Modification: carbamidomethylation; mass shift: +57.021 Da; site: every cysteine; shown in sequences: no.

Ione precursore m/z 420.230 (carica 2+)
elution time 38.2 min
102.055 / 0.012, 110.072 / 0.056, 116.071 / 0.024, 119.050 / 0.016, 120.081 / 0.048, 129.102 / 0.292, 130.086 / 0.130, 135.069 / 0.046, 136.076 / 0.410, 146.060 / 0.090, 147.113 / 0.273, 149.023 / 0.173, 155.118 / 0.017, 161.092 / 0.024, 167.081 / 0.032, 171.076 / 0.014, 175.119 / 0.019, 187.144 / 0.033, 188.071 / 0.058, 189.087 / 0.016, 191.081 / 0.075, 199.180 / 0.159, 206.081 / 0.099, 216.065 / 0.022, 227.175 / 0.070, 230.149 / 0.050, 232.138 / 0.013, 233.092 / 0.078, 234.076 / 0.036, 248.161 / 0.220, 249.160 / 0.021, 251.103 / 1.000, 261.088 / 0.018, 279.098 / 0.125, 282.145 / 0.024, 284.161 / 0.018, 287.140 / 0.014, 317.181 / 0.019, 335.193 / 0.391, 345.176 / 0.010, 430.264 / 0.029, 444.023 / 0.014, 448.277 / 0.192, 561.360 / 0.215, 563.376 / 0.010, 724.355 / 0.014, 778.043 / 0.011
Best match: DYLISTK, 0.99
Modified residues: none | Formula: C38H62N8O13 | Bonds covered: 5 of 6 | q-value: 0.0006 | Precursor neutral mass: 838.445 Da
Explained peaks:
102.055 / 0.012 [?], 110.072 / 0.056 [?], 116.071 / 0.024 [?], 119.050 / 0.016 [?], 120.081 / 0.048 [?], 129.102 / 0.292 [y1-H2O], 130.086 / 0.130 [y1-NH3], 135.069 / 0.046 [?], 136.076 / 0.410 [immonium Y], 146.060 / 0.090 [?], 147.113 / 0.273 [y1], 149.023 / 0.173 [?], 155.118 / 0.017 [?], 161.092 / 0.024 [int. ST-CO], 167.081 / 0.032 [?], 171.076 / 0.014 [int. ST-H2O], 175.119 / 0.019 [?], 187.144 / 0.033 [?], 188.071 / 0.058 [?], 189.087 / 0.016 [int. ST], 191.081 / 0.075 [?], 199.180 / 0.159 [int. LI-CO], 206.081 / 0.099 [?], 216.065 / 0.022 [?], 227.175 / 0.070 [int. LI], 230.149 / 0.050 [y2-H2O], 232.138 / 0.013 [?], 233.092 / 0.078 [?], 234.076 / 0.036 [?], 248.161 / 0.220 [y2], 249.160 / 0.021 [?], 251.103 / 1.000 [a2], 261.088 / 0.018 [b2-H2O], 279.098 / 0.125 [b2], 282.145 / 0.024 [?], 284.161 / 0.018 [?], 287.140 / 0.014 [?], 317.181 / 0.019 [y3-H2O], 335.193 / 0.391 [y3], 345.176 / 0.010 [?], 430.264 / 0.029 [y4-H2O], 444.023 / 0.014 [?], 448.277 / 0.192 [y4], 561.360 / 0.215 [y5], 563.376 / 0.010 [?], 724.355 / 0.014 [?], 778.043 / 0.011 [?]

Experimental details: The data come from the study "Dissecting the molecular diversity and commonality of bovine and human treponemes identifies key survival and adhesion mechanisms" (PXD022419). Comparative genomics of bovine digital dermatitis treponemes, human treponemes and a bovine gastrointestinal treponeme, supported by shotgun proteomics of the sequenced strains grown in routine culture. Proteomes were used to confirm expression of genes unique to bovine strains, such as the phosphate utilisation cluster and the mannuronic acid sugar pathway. Sample conditions: material: cell pellet. The proteins were cleaved with trypsin. The instrument was Q Exactive.